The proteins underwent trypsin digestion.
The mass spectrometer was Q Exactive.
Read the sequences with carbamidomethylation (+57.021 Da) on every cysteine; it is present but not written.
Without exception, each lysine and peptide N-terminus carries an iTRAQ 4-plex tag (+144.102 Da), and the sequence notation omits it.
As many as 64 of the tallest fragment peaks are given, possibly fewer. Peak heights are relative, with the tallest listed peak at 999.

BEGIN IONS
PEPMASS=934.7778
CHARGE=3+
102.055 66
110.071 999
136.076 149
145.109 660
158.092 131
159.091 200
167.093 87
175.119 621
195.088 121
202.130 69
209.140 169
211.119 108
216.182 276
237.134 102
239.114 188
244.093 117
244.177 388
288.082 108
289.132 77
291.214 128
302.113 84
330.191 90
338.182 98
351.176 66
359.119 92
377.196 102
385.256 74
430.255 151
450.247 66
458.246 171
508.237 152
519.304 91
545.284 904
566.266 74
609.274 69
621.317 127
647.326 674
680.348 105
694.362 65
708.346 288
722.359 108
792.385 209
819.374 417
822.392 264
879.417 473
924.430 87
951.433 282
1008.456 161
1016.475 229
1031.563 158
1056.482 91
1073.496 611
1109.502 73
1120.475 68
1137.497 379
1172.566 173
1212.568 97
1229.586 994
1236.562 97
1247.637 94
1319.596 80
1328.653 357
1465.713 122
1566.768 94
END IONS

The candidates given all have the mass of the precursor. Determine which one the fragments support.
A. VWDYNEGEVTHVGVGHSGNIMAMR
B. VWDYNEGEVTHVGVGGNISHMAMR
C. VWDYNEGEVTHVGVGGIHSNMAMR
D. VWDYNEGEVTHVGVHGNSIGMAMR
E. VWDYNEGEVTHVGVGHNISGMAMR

Option A: VWDYNEGEVTHVGVGHSGNIMAMR. Matched b and y ions: 22 for A, 19 for B, 19 for C, 19 for D and 20 for E.

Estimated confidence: 99%
Interpreted peaks: 110.071 H immonium; 1229.586 y12+; 545.284 b3+; 145.109 intact tag; 175.119 y1+; 1073.496 y10+; 879.417 y8+; 244.177 b1+; 1137.497 b8+; 1328.653 y13+; 708.346 b4+; 951.433 b6+; 216.182 a1+; 822.392 b5+; 1016.475 y9+; 792.385 y7+; 159.091 W immonium; 239.114 int(TH); 1172.566 y11+; 209.140 int(HV-CO); 1008.456 b7+; 508.237 y4+; 430.255 b2+; 136.076 Y immonium; 158.092 y1-NH3+; 621.317 y5+; 1465.713 y14+; 195.088 int(GH); 244.093 int(NE); 211.119 int(TH-CO); 680.348 a4+; 237.134 int(HV); 377.196 y3+; 338.182 int(VTH); 1212.568 y12-NH3+; 1236.562 b9+; 1566.768 y15+; 167.093 int(GH-CO); 302.113 int(WD); 1319.596 b10-H2O+; 289.132 y2-NH3+; 1109.502 a8+; 1120.475 b8-NH3+; 102.055 E immonium; 351.176 int(GVGH)